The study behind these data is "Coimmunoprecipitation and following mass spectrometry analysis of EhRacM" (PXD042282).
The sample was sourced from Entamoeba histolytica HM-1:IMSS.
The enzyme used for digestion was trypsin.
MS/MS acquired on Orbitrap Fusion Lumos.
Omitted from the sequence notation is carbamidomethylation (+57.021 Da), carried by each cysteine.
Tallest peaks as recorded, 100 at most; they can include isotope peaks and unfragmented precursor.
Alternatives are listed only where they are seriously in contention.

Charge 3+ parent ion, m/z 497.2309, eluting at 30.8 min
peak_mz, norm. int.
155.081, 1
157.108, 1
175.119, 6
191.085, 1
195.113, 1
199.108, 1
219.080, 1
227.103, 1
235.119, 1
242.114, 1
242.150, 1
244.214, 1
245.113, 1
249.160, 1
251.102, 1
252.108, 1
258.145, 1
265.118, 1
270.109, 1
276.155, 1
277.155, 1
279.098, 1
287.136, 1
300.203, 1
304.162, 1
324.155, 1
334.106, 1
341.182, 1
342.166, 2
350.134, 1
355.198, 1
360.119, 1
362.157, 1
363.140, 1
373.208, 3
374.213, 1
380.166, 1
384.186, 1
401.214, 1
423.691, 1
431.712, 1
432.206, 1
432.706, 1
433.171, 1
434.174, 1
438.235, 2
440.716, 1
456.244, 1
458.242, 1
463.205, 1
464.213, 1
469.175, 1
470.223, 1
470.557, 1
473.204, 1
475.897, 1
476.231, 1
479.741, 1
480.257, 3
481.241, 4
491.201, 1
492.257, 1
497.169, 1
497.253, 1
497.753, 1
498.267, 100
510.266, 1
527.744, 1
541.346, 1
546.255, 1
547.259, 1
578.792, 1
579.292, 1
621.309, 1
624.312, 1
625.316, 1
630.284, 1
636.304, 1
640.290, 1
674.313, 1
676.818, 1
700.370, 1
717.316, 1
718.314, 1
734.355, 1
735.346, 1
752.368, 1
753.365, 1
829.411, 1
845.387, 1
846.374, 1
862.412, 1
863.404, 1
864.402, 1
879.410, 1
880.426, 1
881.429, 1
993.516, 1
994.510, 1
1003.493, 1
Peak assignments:
y_2 +EK 276.16
y_3 +P 373.21
y_4 +H 510.27
y_5 +N 624.31
y_6 +Q 752.37
y_7 +Q 880.43
y_7^2 440.72
y_8 +L 993.52
y_9^2 +Y 578.79
y_10^2 +D 636.30
b_2 +M(ox)A 219.08
b_3 +D 334.11
y_2-H2O 258.15
y_3-H2O 355.20
y_4-H2O 492.26
y_6-H2O 734.36
y_6-NH3 735.35
y_7-H2O 862.41
y_7-NH3 863.40
y_7-H2O^2 431.71
y_7-NH3^2 432.21
b_2-CH4SO 155.08
b_3-CH4SO 270.11
b_4-CH4SO 433.17
b_5-CH4SO 546.26
b_6-CH4SO 674.31
a_2 191.09
p-CH4SO^3 475.90
int(ADY) 350.13
int(QNH) 380.17
y_3 M+1 374.21
y_7-NH3^2 M+1 432.71
b_4-CH4SO M+1 434.17
p-CH4SO^3 M+1 476.23
b_5-CH4SO M+1 547.26
y_9^2 M+1 579.29
y_5 M+1 625.32
y_6 M+1 753.37
y_7-NH3 M+1 864.40
y_7 M+1 881.43
Proposed peptides:
1. M(ox)ADYLQQNHPEK - secure, 99%
PTMs: oxidation on M1
Elemental formula: C63H96N18O22S
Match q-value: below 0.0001
From protein: TCTP domain-containing protein (EHI_021360, C4M051)
Protein's organism: Entamoeba histolytica
Precursor neutral mass: 1488.671 Da
Residues the ladder does not order: M1-A2, E11-K12